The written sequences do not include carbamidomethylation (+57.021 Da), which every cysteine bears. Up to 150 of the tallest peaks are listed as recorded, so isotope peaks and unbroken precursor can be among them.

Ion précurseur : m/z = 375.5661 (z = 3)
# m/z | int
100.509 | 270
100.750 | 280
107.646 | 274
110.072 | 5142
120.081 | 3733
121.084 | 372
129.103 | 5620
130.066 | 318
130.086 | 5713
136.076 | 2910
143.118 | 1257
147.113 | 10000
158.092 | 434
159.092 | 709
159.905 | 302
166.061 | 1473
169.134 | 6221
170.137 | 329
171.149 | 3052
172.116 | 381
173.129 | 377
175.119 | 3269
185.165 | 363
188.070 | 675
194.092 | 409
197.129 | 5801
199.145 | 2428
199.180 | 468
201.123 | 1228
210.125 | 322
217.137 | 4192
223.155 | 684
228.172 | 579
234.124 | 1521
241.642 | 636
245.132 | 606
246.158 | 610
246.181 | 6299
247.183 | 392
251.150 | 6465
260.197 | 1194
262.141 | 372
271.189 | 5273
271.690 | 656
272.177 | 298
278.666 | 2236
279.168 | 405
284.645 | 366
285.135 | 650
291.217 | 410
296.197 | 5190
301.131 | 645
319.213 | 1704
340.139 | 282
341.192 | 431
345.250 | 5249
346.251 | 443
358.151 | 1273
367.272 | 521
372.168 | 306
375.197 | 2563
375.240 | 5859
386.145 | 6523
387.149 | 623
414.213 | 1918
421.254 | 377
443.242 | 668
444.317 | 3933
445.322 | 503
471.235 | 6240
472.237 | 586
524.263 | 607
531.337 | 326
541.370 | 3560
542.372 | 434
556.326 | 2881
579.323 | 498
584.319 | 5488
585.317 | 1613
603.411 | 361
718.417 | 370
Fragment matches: y1 +K 147.11; y2 +V 246.18; y3 +V 345.25; y3^2 173.13; y4 +V 444.32; y5 +P 541.37; y5^2 271.19; b2 +LH 251.15; b3 +Y 414.21; b4 +G 471.24; b5 +L 584.32; b6^2 +P 341.19; y1-H2O 129.10; y1-NH3 130.09; y2-H2O 228.17; a2 223.16; a4 443.24; a5 556.33; PV-CO internal 169.13; VV-CO internal 171.15; PV internal 197.13; VV internal 199.15; PVV internal 296.20; HY internal 301.13; HYG internal 358.15; imm. H 110.07; imm. Y 136.08; PV-CO internal isotope 170.14; y2 isotope 247.18; y5^2 isotope 271.69; y3 isotope 346.25; y4 isotope 445.32; b4 isotope 472.24; y5 isotope 542.37
Peptide matches:
- LHYGLPVVVK: 0.99
Chemical formula: C55H89N13O12 | Calculated mass: 1123.6754 Da | Bond coverage: 8 of 9 | Protein: Catenin beta-1 (CTNNB1, P35222) | Organism: Homo sapiens | Observed mass: 1123.676 Da

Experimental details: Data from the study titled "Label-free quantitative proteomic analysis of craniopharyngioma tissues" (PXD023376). Organism: Homo sapiens. Label-free proteomic comparison of the two craniopharyngioma subtypes, adamantinomatous (ACP) and papillary (PCP), using frozen tumor tissue. Six ACP and six PCP tumors were each analysed by single-run LC-MS/MS to find subtype-associated protein changes. Recorded for this sample: material: tumor tissue; clinical group: adamantinomatous craniopharyngioma. Enzyme used for proteolysis: trypsin. Spectra were acquired by HCD fragmentation; the instrument was Q Exactive Plus.